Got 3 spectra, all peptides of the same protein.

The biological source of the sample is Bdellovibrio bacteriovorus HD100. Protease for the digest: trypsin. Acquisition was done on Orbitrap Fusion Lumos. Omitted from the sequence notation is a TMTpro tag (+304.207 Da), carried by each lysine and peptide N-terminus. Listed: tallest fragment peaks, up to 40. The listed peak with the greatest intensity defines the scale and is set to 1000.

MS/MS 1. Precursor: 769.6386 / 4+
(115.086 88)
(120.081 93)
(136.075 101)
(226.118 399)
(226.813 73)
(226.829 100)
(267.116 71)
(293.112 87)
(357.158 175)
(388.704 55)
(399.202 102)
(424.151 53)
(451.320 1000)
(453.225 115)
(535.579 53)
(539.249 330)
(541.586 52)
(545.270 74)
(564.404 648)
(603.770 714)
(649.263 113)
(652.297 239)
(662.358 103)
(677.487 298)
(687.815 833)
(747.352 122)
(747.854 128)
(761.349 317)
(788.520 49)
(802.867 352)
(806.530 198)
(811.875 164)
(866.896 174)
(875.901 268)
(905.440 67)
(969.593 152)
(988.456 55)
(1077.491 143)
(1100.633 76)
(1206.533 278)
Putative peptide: YGHNEGDEPAFTQPQMYELIK, 99%
Ion assignments: immonium F (120.081); immonium Y (136.075); int. QP (226.118); int. YE (293.112); int. PQM (357.158); b4^2+ (388.704); int. MYE (424.151); y1 (451.320); b5^2+ (453.225); b7^2+ (539.249); int. PAFTQ (545.270); y2 (564.404); b8^2+ (603.770); int. PQMYE (649.263); b9^2+ (652.297); b3 (662.358); y3 (677.487); b10^2+ (687.815); b11^2+ (761.349); y4-H2O (788.520); b12-H2O^2+ (802.867); y4 (806.530); b12^2+ (811.875); b13-H2O^2+ (866.896); b13^2+ (875.901); b5 (905.440); y5 (969.593); b15^2+ (988.456); b7 (1077.491); y6 (1100.633); b8 (1206.533)

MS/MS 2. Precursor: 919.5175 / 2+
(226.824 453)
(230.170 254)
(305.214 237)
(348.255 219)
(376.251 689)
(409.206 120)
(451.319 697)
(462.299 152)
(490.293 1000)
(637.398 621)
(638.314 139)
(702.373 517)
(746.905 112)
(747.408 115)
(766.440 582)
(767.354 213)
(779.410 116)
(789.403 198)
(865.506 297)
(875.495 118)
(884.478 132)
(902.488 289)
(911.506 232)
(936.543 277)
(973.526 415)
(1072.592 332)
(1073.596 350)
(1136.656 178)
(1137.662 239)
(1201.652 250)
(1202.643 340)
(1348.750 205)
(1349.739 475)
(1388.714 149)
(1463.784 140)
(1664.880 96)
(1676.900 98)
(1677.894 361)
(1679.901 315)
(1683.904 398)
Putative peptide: ANPDSLAVEWK, 99%
Ion assignments: tag ion (305.214); a1 (348.255); b1 (376.251); y1 (451.319); a2 (462.299); b2 (490.293); y2 (637.398); b4 (702.373); y3 (766.440); b5 (789.403); y4 (865.506); b6-H2O (884.478); b6 (902.488); y5 (936.543); b7 (973.526); b8 (1072.592); b8 M+1 (1073.596); y7 (1136.656); y7 M+1 (1137.662); y9 (1348.750)

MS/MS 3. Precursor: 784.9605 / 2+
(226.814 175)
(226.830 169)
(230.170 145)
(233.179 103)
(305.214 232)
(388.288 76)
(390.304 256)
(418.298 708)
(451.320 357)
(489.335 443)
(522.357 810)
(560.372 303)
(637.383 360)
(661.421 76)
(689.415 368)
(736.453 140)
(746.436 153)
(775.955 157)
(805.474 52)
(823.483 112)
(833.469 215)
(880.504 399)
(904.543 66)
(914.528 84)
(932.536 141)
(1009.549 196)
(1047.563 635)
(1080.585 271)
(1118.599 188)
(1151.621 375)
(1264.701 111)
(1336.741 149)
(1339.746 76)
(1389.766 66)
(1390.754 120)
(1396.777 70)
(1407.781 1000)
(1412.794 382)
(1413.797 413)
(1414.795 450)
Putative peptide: LAAEGSVDAK, 99%
Ion assignments: tag ion (305.214); a1 (390.304); b1 (418.298); y1 (451.320); b2 (489.335); y2 (522.357); b3 (560.372); y3 (637.383); a4 (661.421); b4 (689.415); y4 (736.453); b5 (746.436); precursor-H2O^2+ (775.955); y5-H2O (805.474); y5 (823.483); b6 (833.469); y6 (880.504); a7 (904.543); b7-H2O (914.528); b7 (932.536); y7 (1009.549); b8 (1047.563); y8 (1080.585); b9 (1118.599); y9 (1151.621)

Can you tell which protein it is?
oxoglutarate dehydrogenase (succinyl-transferring) (sucA, Q6MJP2).

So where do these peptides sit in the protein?
ANPDSLAVEWK (23-33), YGHNEGDEPAFTQPQMYELIK (421-441), LAAEGSVDAK (454-463).

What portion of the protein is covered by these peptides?
Residues covered: 42; residues in the protein: 901; coverage: 5%.